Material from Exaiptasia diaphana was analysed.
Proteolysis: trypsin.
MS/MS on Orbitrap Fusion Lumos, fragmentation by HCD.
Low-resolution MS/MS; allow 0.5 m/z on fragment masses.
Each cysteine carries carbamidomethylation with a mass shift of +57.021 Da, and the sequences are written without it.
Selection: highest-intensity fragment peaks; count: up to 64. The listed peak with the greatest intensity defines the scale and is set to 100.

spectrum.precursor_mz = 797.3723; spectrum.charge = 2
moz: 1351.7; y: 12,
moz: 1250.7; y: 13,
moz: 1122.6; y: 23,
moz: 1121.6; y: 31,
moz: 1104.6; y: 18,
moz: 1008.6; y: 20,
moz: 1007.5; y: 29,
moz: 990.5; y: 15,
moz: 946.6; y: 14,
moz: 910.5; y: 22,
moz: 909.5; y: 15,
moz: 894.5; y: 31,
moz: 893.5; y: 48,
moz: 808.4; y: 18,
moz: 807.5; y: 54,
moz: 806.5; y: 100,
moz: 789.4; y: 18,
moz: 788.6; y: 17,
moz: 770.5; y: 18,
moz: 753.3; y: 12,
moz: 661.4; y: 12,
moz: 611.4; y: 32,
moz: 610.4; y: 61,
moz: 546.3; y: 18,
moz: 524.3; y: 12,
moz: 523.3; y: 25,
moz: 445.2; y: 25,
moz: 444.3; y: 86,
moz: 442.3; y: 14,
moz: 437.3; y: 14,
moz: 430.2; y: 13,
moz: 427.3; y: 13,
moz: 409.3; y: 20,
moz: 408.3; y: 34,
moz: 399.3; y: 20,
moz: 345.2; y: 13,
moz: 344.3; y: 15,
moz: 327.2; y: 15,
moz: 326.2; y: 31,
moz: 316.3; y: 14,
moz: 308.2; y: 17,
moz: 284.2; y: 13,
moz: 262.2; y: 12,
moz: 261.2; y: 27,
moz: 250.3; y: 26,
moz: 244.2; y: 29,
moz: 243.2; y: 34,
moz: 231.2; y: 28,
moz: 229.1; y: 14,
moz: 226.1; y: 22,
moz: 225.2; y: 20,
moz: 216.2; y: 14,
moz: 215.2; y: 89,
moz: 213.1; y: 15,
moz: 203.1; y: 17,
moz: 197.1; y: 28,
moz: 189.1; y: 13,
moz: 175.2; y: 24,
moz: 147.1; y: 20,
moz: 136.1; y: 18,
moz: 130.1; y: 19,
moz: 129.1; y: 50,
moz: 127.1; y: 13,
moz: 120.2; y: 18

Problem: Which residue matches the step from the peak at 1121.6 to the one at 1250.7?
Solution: The distance between the peaks is 129.1, which fits the residue mass of glutamate (E), 129.0.

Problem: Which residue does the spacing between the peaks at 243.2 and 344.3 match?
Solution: The residue mass of threonine (T) is 101.0, which matches the gap of 101.1.

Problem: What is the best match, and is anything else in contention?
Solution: {"ELTENNSPVSDFNK": "firm, 99%"}

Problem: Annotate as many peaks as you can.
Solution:
Imm-F	120.2
y1-H2O+	129.1
y1+	147.1
a2+	215.2
b2-H2O+	225.2
b2+	243.2
y2+	261.2
a3+	316.3
b3-H2O+	326.2
b3+	344.3
y3+	408.3
y4+	523.3
y5+	610.4
y5+ 13C	611.4
parent-H2O++	788.6
y7+	806.5
y7+ 13C	807.5
y8+	893.5
y8+ 13C	894.5
y9-NH3+	990.5
y9+	1007.5
y9+ 13C	1008.6
y10-NH3+	1104.6
y10+	1121.6
y10+ 13C	1122.6
y11+	1250.7
y12+	1351.7

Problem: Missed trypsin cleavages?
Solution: No site was missed.

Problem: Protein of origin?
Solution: GST C-terminal domain-containing protein (A0A913XD48), residues 95 to 108.